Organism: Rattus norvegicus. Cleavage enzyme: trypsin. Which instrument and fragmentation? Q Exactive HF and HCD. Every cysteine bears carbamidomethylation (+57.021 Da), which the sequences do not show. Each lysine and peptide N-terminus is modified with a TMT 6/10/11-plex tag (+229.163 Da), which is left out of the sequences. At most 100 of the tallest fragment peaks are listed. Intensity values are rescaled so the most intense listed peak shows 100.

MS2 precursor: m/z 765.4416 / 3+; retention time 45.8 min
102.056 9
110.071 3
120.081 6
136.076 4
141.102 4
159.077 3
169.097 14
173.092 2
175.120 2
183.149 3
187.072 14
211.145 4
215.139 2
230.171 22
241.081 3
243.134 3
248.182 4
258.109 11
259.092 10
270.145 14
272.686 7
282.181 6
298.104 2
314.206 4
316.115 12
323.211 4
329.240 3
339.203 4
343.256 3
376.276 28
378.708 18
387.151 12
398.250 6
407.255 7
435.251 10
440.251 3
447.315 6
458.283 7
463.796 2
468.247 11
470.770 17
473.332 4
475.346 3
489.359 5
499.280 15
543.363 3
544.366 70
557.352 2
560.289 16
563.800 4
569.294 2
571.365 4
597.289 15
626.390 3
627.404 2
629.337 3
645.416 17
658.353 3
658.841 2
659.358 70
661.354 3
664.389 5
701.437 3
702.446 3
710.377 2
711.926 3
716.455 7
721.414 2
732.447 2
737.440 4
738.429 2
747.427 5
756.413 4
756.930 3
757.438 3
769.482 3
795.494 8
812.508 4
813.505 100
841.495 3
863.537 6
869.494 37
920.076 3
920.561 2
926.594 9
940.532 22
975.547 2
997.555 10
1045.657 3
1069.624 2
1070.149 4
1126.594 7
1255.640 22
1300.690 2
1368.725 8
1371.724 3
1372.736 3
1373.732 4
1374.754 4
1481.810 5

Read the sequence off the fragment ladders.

Given a precursor m/z of 765.4416 and a charge of 3+, the neutral mass equals 2293.303 Da.

For the y series, read from the C-terminus and start from water plus a proton (19.018):
y1 376.276: +357.258 = K(+229.16)
y2 447.315: +71.039 = A
y3 544.366: +97.051 = P
y4 645.416: +101.050 = T
y5 716.455: +71.039 = A
y6 813.505: +97.050 = P
y7 926.594: +113.089 = L/I
How far from the last y ion to MH+? 1367.72 = an unresolved gap

Starting from a proton (1.007), the b series reads from the N-terminus:
b? 560.289: +559.282 = an unresolved gap
b? 659.358: +99.069 = V
b? 756.413: +97.055 = P
b? 869.494: +113.081 = L/I
b? 940.532: +71.038 = A
b? 997.555: +57.023 = G
b? 1126.594: +129.039 = E
b? 1255.640: +129.046 = E
b? 1368.725: +113.085 = L/I
b? 1481.810: +113.085 = L/I

From these steps alone: <559.282>VPLAGEELLPATPAK. Read L as L or I.

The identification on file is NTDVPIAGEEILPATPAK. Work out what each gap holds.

(tmt)-NTD accounts for the 559.282 gap (calc. 559.280).
Calculated mass 2293.294 Da; observed 2293.303 Da.

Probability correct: 99%
Annotation:
ion	m/z
y1 +K	376.276
y2 +A	447.315
y3 +P	544.366
y3(2+)	272.686
y4 +T	645.416
y4(2+)	323.211
y5 +A	716.455
y6 +P	813.505
y6(2+)	407.255
y7 +L	926.594
y7(2+)	463.796
b3 +NTD	560.289
b4 +V	659.358
b5 +P	756.413
b6 +I	869.494
b7 +A	940.532
b8 +G	997.555
b9 +E	1126.594
b10 +E	1255.640
b11 +I	1368.725
b12 +L	1481.810
y4-H2O	627.404
y4-H2O(2+)	314.206
y6-H2O	795.494
y6-H2O(2+)	398.250
a6	841.495
PA-CO internal	141.102
GE-CO internal	159.077
PA internal	169.097
AT internal	173.092
PI-CO internal	183.149
GE internal	187.072
PI internal	211.145
EI-CO internal	215.139
EE-H2O internal	241.081
EI internal	243.134
AGE internal	258.109
EE internal	259.092
PAT internal	270.145
PIA internal	282.181
GEE-H2O internal	298.104
GEE internal	316.115
PIAG internal	339.203
AGEE internal	387.151
PIAGE internal	468.247
PIAGEE internal	597.289
imm. E	102.056
tag ion	230.171